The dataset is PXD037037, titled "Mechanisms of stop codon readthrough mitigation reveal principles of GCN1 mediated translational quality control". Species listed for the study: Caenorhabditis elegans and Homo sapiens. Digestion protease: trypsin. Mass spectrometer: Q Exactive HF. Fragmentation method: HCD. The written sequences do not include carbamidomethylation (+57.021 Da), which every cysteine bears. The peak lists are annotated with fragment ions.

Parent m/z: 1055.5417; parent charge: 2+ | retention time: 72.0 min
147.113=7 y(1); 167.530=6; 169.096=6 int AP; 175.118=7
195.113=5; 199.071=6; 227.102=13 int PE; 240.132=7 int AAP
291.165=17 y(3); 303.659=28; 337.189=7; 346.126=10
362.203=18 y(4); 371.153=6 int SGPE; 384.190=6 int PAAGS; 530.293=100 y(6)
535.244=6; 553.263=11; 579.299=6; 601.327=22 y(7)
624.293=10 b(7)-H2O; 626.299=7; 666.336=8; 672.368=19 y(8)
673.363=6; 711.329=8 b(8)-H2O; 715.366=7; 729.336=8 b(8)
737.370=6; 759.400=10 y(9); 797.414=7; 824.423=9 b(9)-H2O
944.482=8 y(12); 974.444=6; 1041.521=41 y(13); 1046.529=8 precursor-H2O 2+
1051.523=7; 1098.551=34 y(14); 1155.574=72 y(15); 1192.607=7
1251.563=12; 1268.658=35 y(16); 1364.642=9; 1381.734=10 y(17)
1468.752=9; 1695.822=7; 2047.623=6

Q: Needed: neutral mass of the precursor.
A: 2109.069 Da; that is (m/z − 1.00728) times 2.

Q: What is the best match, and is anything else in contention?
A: ISASGPESLLGGPGGASAAPAAGSK
Confidence: 99%

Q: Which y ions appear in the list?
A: y1, y3, y4, y6, y7, y8, y9, y12, y13, y14, y15, y16 and y17.